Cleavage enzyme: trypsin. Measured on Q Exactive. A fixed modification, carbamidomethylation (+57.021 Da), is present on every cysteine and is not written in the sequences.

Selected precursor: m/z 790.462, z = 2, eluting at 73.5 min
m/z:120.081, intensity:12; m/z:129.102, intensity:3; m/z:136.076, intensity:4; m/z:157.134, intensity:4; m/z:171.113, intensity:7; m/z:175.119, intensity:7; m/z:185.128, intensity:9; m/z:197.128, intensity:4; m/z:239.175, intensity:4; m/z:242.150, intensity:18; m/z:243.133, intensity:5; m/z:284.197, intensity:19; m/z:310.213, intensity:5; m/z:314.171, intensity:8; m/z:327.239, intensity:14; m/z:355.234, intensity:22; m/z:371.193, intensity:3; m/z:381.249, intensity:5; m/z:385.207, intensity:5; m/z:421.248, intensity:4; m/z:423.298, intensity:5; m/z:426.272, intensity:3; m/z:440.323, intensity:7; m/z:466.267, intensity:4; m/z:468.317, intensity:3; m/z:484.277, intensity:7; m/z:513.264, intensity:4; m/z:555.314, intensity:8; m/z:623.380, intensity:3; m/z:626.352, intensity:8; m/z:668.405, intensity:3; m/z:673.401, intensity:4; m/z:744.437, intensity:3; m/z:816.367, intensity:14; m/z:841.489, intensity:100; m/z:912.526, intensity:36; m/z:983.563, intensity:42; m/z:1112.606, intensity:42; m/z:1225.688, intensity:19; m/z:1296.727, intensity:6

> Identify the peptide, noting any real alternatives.
LGLALEAAPAGQVLTR 99%

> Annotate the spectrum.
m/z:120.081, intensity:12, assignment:none; m/z:129.102, intensity:3, assignment:none; m/z:136.076, intensity:4, assignment:none; m/z:157.134, intensity:4, assignment:internal-LA-CO; m/z:171.113, intensity:7, assignment:b2; m/z:175.119, intensity:7, assignment:y1; m/z:185.128, intensity:9, assignment:internal-LA; m/z:197.128, intensity:4, assignment:none; m/z:239.175, intensity:4, assignment:none; m/z:242.150, intensity:18, assignment:internal-GLA; m/z:243.133, intensity:5, assignment:internal-LE; m/z:284.197, intensity:19, assignment:b3; m/z:310.213, intensity:5, assignment:none; m/z:314.171, intensity:8, assignment:internal-ALE; m/z:327.239, intensity:14, assignment:a4; m/z:355.234, intensity:22, assignment:b4; m/z:371.193, intensity:3, assignment:none; m/z:381.249, intensity:5, assignment:none; m/z:385.207, intensity:5, assignment:internal-ALEA; m/z:421.248, intensity:4, assignment:y8²⁺; m/z:423.298, intensity:5, assignment:none; m/z:426.272, intensity:3, assignment:none; m/z:440.323, intensity:7, assignment:a5; m/z:466.267, intensity:4, assignment:none; m/z:468.317, intensity:3, assignment:b5; m/z:484.277, intensity:7, assignment:none; m/z:513.264, intensity:4, assignment:none; m/z:555.314, intensity:8, assignment:none; m/z:623.380, intensity:3, assignment:none; m/z:626.352, intensity:8, assignment:none; m/z:668.405, intensity:3, assignment:b7; m/z:673.401, intensity:4, assignment:y6; m/z:744.437, intensity:3, assignment:y7; m/z:816.367, intensity:14, assignment:none; m/z:841.489, intensity:100, assignment:y8; m/z:912.526, intensity:36, assignment:y9; m/z:983.563, intensity:42, assignment:y10; m/z:1112.606, intensity:42, assignment:y11; m/z:1225.688, intensity:19, assignment:y12; m/z:1296.727, intensity:6, assignment:y13

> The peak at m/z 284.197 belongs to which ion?
The peak at m/z 284.197 belongs to b3, i.e. the first 3 residues (LGL), charge 1+.